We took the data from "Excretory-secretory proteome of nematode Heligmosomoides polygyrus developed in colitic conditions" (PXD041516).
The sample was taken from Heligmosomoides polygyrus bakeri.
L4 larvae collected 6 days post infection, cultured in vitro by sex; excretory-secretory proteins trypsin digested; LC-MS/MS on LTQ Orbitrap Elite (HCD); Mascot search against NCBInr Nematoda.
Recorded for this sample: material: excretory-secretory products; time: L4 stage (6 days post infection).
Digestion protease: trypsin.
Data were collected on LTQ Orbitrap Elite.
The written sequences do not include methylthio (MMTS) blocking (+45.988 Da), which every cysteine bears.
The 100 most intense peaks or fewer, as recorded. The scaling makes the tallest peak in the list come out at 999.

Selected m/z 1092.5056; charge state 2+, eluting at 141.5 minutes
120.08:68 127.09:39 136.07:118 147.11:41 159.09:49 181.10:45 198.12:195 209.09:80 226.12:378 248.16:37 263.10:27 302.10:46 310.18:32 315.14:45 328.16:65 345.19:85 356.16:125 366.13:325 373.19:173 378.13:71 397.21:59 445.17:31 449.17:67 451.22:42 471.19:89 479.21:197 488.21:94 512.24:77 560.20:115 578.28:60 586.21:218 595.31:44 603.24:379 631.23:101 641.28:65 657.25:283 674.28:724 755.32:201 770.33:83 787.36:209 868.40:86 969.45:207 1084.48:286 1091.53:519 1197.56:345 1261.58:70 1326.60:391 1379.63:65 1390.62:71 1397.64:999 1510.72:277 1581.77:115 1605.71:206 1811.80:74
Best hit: (+26)-QAFDDAIAELDTLNEDSYK (prob. 80%)
What each peak is: y12 = 1397.64 | b6 = 674.28 | y11 = 1326.60 | b5 = 603.24 | b2 = 226.12 | y10 = 1197.56 | DSY internal = 366.13 | y9 = 1084.48 | b6-NH3 = 657.25 | y13 = 1510.72 | b5-NH3 = 586.21 | b7 = 787.36 | y8 = 969.45 | y6 = 755.32 | a2 = 198.12 | b3 = 373.19 | b3-NH3 = 356.16 | imm. Y = 136.07 | y14 = 1581.77 | b4 = 488.21 | b4-NH3 = 471.19 | y7 = 868.40 | a3 = 345.19 | b7-NH3 = 770.33 | b2-NH3 = 209.09 | y4 = 512.24 | y16 = 1811.80 | FDD internal = 378.13 | imm. F = 120.08 | AFDD internal = 449.17 | y5 = 641.28 | y12-H2O = 1379.63 | y3 = 397.21 | DDA internal = 302.10 | y1 = 147.11 | a1 = 127.09 | y2 = 310.18 | FD internal = 263.10